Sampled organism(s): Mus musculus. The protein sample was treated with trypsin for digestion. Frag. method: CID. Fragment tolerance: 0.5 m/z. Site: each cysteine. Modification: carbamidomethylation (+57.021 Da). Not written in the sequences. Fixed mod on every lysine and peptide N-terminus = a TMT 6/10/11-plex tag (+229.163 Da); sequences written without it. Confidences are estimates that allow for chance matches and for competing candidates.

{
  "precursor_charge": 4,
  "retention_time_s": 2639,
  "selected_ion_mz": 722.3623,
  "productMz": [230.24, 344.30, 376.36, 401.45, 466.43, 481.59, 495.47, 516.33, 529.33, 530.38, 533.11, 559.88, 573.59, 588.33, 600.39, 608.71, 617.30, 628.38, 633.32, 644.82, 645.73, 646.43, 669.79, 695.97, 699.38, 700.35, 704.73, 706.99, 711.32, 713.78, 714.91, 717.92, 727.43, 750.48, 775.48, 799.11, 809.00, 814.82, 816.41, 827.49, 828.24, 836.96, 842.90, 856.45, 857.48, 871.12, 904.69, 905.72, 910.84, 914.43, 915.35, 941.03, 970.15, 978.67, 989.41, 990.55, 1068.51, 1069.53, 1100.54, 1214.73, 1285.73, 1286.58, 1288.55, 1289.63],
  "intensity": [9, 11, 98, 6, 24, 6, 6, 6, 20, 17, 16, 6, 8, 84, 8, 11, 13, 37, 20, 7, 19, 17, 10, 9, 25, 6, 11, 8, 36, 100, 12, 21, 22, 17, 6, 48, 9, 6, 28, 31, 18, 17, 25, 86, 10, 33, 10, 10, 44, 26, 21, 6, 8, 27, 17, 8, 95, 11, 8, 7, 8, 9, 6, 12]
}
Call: ERESAEQSSGPGPSLRPQNSTTWR
Match confidence: 0.99
Modified residues: only the fixed ones
Chemical formula: C117[13C]4H193N38[15N]O43
Share of listed intensity explained: 28%
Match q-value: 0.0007
Species: Mus musculus
Annotated peaks: 799.11 -> y14(2+), 871.12 -> y16(2+), 827.49 -> y15(2+), 978.67 -> y18(2+), 914.43 -> y17(2+) or b6-17, 842.90 -> b22(3+), 466.43 -> b6(2+), 717.92 -> prec-18(4+), 633.32 -> y5-17 or b16(3+), 645.73 -> b10(2+), 750.48 -> y13(2+), 989.41 -> y8, 533.11 -> y14(3+), 617.30 -> b9(2+), 695.97 -> y19(3+), 990.55 -> y8 13C, 573.59 -> y9(2+) or b8(2+), 814.82 -> b14(2+), 495.47 -> y8(2+), 775.48 -> b20(3+), 481.59 -> y12(3+)